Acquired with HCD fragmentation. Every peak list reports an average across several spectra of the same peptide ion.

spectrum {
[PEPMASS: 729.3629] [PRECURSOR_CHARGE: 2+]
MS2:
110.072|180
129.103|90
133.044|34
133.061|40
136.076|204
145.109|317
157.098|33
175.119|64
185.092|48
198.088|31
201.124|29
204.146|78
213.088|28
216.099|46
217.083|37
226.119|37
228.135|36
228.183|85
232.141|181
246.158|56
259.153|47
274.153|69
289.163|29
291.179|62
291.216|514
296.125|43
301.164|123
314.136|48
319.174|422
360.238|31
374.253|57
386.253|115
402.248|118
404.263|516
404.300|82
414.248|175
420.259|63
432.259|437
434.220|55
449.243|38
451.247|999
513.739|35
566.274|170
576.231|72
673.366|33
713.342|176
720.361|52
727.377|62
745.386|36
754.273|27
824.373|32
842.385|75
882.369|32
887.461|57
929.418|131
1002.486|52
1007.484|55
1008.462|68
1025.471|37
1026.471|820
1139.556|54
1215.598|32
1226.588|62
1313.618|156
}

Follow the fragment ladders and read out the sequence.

With a charge of 2+, the precursor at m/z 729.3629 amounts to 1456.711 Da as a neutral molecule.

y series | from C-terminus | start H2O + H+ (19.018):
y1 291.216: +272.198 = K(+144.10)
y ion 451.247: +160.031 = a gap consistent with C + G
y ion 566.274: +115.027 = D
y ion 713.342: +147.068 = F
y ion 842.385: +129.043 = E
y ion 929.418: +87.033 = S
y ion 1026.471: +97.053 = P
y ion 1139.556: +113.085 = L/I
y ion 1226.588: +87.032 = S
End of the y ladder to MH+: 231.13 = S with the terminal +144.10

b series, N-terminal end first, starting from the mass of a proton (1.007):
b1 232.141: +231.134 = S with the terminal +144.10
b2 319.174: +87.033 = S
b3 432.259: +113.085 = L/I
b ion 745.386: +313.127 = an open gap
b ion 1007.484: +262.098 = a gap consistent with D + F, or M + M
Final b -> MH+ less water: 432.22 = an open gap

From these steps alone: (+144.10)-SSLPSEFD[160.031 Da]K(+144.10). Each L may be isoleucine.

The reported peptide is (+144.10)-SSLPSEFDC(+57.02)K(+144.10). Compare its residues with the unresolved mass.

The gap of 160.031 is C(+57.02), calculated 160.031.
Peptide mass: 1456.711 Da (calculated).

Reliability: 99%
Fragment assignments: 451.25 = y2; 1026.47 = y7; 404.26 = a3; 291.22 = y1; 432.26 = b3; 319.17 = b2; 145.11 = whole tag; 232.14 = b1; 713.34 = y4; 414.25 = b3-H2O; 566.27 = y3; 929.42 = y6; 301.16 = b2-H2O; 204.15 = a1; 842.39 = y5; 576.23 = int(PSEFD); 1008.46 = y7-H2O; 727.38 = b6-H2O; 1226.59 = y9; 291.18 = a2; 1007.48 = b8; 434.22 = y2-NH3; 1139.56 = y8; 720.36 = prec-H2O++; 185.09 = int(PS); 314.14 = int(PSE); 296.13 = int(PSE-H2O); 217.08 = int(SE); 745.39 = b6; 513.74 = y7++; 133.04 = imm C(cam); 157.10 = int(PS-CO); 824.37 = y5-H2O; 201.12 = int(SL)